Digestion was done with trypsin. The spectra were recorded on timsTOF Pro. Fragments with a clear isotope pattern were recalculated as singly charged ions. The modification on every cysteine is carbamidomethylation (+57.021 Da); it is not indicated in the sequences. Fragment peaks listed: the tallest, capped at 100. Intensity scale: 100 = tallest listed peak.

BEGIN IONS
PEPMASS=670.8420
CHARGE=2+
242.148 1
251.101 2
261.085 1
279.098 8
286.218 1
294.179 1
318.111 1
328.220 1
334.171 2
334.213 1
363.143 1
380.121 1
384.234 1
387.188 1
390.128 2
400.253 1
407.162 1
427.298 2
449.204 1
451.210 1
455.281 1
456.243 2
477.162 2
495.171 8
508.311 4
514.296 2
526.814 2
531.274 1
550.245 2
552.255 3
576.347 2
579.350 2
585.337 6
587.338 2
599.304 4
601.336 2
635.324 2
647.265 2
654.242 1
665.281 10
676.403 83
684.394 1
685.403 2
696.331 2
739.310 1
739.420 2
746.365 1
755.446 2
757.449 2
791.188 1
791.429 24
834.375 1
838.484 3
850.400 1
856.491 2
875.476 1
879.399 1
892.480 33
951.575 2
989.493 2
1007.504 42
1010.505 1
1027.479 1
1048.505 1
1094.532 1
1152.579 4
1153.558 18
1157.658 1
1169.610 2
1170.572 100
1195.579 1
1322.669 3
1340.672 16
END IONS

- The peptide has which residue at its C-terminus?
  K = lysine.

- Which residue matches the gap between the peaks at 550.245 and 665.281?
  Gap of 115.036 observed, consistent with residue mass 115.027 for aspartate (D).

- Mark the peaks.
  - internal YD-CO, 251.101
- internal YD, 279.098
- y2, 294.179
- b3, 334.171
- b4, 449.204
- internal YDTD, 495.171
- y3, 508.311
- b5, 550.245
- y4, 579.350
- y10^2+, 635.324
- b6-H2O, 647.265
- b6, 665.281
- y5, 676.403
- y6, 791.429
- y7, 892.480
- y8-H2O, 989.493
- y8, 1007.504
- y9-H2O, 1152.579
- y9-NH3, 1153.558
- y9, 1170.572
- precursor, 1340.672

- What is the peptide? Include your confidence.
  AVYDTDPAK(+86.04)FK
How sure: 90%